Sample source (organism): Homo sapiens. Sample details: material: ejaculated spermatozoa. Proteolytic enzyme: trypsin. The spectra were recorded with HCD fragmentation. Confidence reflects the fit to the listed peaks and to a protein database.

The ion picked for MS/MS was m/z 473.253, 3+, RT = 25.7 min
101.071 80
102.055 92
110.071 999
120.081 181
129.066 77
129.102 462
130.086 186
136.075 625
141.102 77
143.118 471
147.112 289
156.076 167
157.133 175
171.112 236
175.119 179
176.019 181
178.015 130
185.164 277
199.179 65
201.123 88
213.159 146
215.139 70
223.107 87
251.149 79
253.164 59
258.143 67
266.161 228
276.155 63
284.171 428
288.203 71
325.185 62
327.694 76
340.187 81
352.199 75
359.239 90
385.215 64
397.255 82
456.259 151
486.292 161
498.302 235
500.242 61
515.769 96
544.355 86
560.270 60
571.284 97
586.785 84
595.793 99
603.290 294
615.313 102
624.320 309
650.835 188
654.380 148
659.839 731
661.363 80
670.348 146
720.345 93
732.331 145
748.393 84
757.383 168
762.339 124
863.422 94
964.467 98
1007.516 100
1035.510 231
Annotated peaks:
147.11	y1 +K
284.17	y2 +H
397.26	y3 +L
498.30	y4 +T
661.36	y5 +Y
748.39	y6 +S
863.42	y7 +D
624.32	y10++ +LRN(deam)
659.84	y11++ +A
171.11	b2 +VA
670.35	b6
757.38	b7 +S
129.10	y1-H2O
130.09	y1-NH3
266.16	y2-H2O
615.31	y10-H2O++
650.84	y11-H2O++
143.12	a2
215.14	internal TL
251.15	internal LH
352.20	internal TLH
500.24	internal LRN(deam)D
110.07	immonium H
136.08	immonium Y
Rank 1: VALRN(deam)DSYTLHK (0.99)
PTMs: deamidation on N5; Theoretical neutral mass: 1416.7361 Da; Bond coverage: 9 of 11; Source protein: 26S proteasome regulatory subunit 8 (PSMC5, P62195); Residues: 114-125; Residues the ladder does not order: L3-N5